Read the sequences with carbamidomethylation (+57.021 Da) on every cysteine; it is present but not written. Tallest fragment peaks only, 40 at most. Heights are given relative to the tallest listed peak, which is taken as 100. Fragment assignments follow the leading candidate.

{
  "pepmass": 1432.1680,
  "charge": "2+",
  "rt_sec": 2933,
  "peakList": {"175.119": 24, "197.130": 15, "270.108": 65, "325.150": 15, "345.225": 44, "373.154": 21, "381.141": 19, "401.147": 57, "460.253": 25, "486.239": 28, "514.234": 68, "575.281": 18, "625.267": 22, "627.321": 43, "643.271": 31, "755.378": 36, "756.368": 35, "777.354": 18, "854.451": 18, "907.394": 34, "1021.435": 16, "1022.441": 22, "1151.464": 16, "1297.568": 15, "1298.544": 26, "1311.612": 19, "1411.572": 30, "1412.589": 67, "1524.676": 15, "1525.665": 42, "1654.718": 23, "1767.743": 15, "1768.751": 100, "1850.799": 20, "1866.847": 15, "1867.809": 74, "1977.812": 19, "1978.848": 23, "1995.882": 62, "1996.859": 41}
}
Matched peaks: 175.119 is y1+, 270.108 is int. PGD, 345.225 is y3+, 401.147 is int. PGDM, 460.253 is y4+, 514.234 is int. PGDML, 575.281 is y5+, 625.267 is b6-H2O+, 627.321 is int. PGDMLL, 643.271 is b6+, 756.368 is b7+, 907.394 is y8+, 1021.435 is y9+, 1297.568 is y11+, 1411.572 is y12+, 1524.676 is y13+, 1767.743 is y15+, 1866.847 is y16+
Call: IEPGDMLLQVNEINFENMSNDDAVR
Certainty: high
Elemental formula: C120H191N33O44S2
Theoretical neutral mass: 2862.3164 Da
Explained intensity: 44%
Bonds covered: 13 of 24
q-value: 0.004
From protein: Segment polarity protein dishevelled homolog DVL-3 (DVL3, Q92997)
Residues: 293-317
Taxon: Homo sapiens
Neutral mass: 2862.321 Da

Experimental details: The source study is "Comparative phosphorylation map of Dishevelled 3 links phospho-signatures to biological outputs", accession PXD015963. The sample was obtained from Homo sapiens. Sample conditions: strain: HEK293T; material: cells, anti-FLAG immunoprecipitate (DVL3 gel band); genotype: FLAG-DVL3 overexpression; treatment: PLK1 co-expression; extract: unenriched digest. The protein sample was treated with trypsin for digestion. Fragmentation was carried out by HCD, with LTQ Orbitrap Elite as the instrument.